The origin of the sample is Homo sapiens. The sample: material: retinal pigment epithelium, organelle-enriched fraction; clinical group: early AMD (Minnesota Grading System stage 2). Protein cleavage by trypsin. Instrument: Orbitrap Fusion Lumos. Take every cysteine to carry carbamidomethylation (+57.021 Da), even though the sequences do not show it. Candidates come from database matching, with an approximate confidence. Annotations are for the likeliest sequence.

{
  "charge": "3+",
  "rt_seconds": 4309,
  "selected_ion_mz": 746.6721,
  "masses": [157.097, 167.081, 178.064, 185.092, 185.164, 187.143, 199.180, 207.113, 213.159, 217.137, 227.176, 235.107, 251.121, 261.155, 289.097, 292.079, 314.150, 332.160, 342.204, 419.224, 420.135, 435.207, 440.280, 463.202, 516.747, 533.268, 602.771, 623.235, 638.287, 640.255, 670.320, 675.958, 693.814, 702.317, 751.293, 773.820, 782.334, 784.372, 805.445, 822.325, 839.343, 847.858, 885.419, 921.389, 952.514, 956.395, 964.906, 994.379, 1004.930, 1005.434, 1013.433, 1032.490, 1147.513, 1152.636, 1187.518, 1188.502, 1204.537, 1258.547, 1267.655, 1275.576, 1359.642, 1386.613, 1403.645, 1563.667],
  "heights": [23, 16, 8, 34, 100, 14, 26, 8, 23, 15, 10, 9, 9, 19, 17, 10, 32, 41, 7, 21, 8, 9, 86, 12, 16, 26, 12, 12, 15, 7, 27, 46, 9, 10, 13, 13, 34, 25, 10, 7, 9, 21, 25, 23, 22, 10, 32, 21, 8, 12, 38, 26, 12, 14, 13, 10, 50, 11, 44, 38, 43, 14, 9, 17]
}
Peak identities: int PS-28 = 157.097; int PS-18 = 167.081; int PS = 185.092; a2 = 185.164; int SF-28 = 207.113; b2 = 213.159; int SF = 235.107; y3 = 261.155; int CQ = 289.097; int MC = 292.079; int PSF-18 = 314.150; int PSF = 332.160; y5 = 419.224; int MCQ = 420.135; int PSFM = 463.202; y10(2+) = 516.747; y6 = 533.268; y12(2+) = 602.771; int PSFMC = 623.235; y13(2+) = 638.287; y7 = 670.320; y19(3+) = 675.958; y14-17(2+) = 693.814; y14(2+) = 702.317; int PSFMCQ = 751.293; y15-17(2+) = 773.820; y15(2+) = 782.334; y8 = 784.372; y16-17(2+) = 839.343; y16(2+) = 847.858; y9 = 885.419; y17(2+) = 921.389; y18-17(2+) = 956.395; y18(2+) = 964.906; y19-17(2+) = 1004.930; y19-17(2+) 13C = 1005.434; y19(2+) = 1013.433; y10 = 1032.490; y11 = 1147.513; y12-17 = 1187.518; b11-18 = 1188.502; y12 = 1204.537; y13-17 = 1258.547; y13 = 1275.576; y14-17 = 1386.613; y14 = 1403.645; y15 = 1563.667
Proposed peptide: VIPSFMCQAGDFTNHNGTGGK [firm]
Calculated mass: 2236.9994 Da | Precursor error: -2.2 ppm | Matched intensity: 74% | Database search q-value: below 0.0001 | Protein: Peptidyl-prolyl cis-trans isomerase F, mitochondrial (PPIF, P30405) | Residues: 98-118 | Protein's organism: Homo sapiens | Neutral mass: 2236.994 Da | Order not shown by the fragments: V1-I2, G17-T18, G19-K21